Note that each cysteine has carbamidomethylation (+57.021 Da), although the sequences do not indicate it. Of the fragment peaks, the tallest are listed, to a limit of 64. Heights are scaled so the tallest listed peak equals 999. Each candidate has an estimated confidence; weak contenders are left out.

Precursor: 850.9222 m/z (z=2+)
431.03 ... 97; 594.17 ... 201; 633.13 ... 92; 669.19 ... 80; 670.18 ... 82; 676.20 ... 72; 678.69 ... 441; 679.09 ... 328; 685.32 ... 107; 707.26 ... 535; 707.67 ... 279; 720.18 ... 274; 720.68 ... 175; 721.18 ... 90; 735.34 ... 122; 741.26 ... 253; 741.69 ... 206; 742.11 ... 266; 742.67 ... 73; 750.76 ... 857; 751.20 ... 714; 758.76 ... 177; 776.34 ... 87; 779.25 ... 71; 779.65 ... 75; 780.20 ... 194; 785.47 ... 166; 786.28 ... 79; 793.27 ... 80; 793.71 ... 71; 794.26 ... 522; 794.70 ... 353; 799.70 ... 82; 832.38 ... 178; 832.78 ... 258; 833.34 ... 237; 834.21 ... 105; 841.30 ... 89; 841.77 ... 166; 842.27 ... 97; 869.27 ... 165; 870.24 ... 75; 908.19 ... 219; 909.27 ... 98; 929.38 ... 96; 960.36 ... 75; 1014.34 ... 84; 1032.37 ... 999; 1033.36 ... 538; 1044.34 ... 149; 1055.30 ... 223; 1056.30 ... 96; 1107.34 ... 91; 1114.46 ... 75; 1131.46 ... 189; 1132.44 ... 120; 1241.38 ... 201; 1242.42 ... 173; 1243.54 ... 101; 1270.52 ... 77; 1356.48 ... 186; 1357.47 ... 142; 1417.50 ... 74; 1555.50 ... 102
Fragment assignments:
ion	m/z
y3	431.03
y4	594.17
b7	669.19
y10++	678.69
y11++	707.26
y5	741.26
y12++	750.76
y13-H2O++	785.47
y13++	794.26
b8	832.38
prec-H2O++	841.77
y6	869.27
y6 M+1	870.24
b9	960.36
y7-H2O	1014.34
y7	1032.37
y7 M+1	1033.36
b10	1107.34
y8-NH3	1114.46
y8	1131.46
y8 M+1	1132.44
b11	1270.52
y10	1356.48
y10 M+1	1357.47
b12	1417.50
Rank 1: ISSGPQVYQFYFHK
Estimated probability: 99%
Molecular formula: C82H113N19O21 | Calculated monoisotopic mass: 1699.8358 Da | Precursor error: -3.5 ppm | Matched intensity: 50% | Cleavages seen: 11 of 13 | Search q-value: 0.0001

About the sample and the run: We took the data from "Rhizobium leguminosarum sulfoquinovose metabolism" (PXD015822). Source organism: Rhizobium cf. leguminosarum. Conditions of this sample: material: whole cell lysate; treatment: sulfoquinovose. Enzymatic digestion was performed using trypsin. Instrument and fragmentation method: LTQ Orbitrap Elite, CID. Low-resolution MS/MS; allow 0.5 m/z on fragment masses.